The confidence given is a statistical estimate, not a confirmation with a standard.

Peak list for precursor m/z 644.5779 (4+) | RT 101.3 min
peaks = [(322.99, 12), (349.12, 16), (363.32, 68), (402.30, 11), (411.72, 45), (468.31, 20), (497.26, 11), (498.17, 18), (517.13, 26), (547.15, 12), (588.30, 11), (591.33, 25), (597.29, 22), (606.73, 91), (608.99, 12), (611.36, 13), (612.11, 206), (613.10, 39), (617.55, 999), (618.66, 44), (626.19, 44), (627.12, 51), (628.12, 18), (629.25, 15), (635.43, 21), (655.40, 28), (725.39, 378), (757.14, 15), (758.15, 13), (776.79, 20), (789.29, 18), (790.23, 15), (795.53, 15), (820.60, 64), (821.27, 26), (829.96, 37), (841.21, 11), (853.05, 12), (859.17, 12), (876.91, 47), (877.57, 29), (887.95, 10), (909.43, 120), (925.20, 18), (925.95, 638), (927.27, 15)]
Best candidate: RGIAVDIPIWKPENC(+125.05)IQC(+125.05)NR
Reliability: 0.90
Monoisotopic mass: 2574.2835 Da | Precursor error: -0.4 ppm | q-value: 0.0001 | Order not shown by the fragments: R1-D6, I9-C15, I16-Q17, C18-R20
Ions assigned:
mz,ion
363.32,b7²⁺
517.13,y3
606.73,b15³⁺
612.11,b6
613.10,b6 M+1
617.55,y13³⁺
627.12,y4-H2O
628.12,y4-H2O M+1
725.39,b7
877.57,y12²⁺
909.43,b15²⁺
925.95,y13²⁺

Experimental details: Cleaved with trypsin. Measured on Orbitrap Fusion Lumos (CID). Fragment tolerance: 0.5 m/z.